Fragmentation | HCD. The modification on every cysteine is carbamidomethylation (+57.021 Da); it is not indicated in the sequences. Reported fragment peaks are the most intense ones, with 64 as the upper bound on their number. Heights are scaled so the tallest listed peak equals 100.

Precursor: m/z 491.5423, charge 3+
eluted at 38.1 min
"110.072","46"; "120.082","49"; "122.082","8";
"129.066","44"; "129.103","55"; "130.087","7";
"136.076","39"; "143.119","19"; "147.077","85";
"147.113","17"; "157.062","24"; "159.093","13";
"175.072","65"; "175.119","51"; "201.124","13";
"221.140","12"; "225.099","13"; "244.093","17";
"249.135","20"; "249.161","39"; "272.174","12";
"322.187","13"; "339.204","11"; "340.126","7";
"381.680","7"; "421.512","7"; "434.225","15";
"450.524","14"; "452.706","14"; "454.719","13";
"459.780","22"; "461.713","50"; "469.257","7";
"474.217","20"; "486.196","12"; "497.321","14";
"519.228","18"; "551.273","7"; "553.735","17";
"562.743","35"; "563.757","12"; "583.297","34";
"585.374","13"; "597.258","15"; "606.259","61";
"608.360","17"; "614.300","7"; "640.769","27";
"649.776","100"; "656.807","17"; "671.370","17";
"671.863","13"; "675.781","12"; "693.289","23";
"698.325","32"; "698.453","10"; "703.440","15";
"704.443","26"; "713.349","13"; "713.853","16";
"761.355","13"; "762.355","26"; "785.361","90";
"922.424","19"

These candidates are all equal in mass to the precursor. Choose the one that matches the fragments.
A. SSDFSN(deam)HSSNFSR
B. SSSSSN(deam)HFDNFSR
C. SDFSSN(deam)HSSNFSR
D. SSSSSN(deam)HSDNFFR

D. Matched b and y fragment ions: 4 for A, 10 for B, 2 for C and 14 for D.

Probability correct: 0.99
Assigned peaks:
110.072	imm(H)
120.082	imm(F)
147.077	a2
157.062	b2-18
175.072	b2
175.119	y1
225.099	internal-HS
244.093	b3-18
322.187	y2
340.126	internal-SN(deam)H
452.706	y7-18(2+)
461.713	y7(2+)
469.257	y3
519.228	y8(2+)
553.735	y9-18(2+)
562.743	y9(2+)
583.297	y4
597.258	y10-18(2+)
606.259	y10(2+)
640.769	y11-18(2+)
649.776	y11(2+)
693.289	y12(2+)
698.325	y5
785.361	y6
922.424	y7